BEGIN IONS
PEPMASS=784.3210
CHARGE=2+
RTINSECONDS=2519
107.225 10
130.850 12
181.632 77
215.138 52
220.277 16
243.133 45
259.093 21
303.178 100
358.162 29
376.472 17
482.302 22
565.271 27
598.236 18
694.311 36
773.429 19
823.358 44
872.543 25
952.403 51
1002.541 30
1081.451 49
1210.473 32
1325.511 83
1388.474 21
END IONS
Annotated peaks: y2 = 303.178; y4 = 565.271; y5 = 694.311; y6 = 823.358; y7 = 952.403; y8 = 1081.451; y9 = 1210.473; y10 = 1325.511; b2 = 243.133; b3 = 358.162; b5-H2O = 598.236; a2 = 215.138; int(EE) = 259.093
Sequence: IEDEEEEEFDQR
Conf.: high, 99%
Modifications: none
Elemental formula: C64H94N16O30
Error: -3.0 ppm
Explained intensity: 70%
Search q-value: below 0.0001
Source protein: F20P5.9 protein (At1g70190, O04527)
Position in protein: 36-47
Taxon: Arabidopsis thaliana
Measured neutral mass: 1566.627 Da

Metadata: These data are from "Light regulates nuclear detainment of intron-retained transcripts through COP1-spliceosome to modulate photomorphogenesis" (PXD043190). Sample from Arabidopsis thaliana. Conditions of this sample: genotype: DCS2 overexpression (YFP tag); treatment: immunoprecipitation bait DCS2 (YFP tag). The sample was digested using trypsin. Fragmentation: HCD; instrument: Orbitrap Fusion.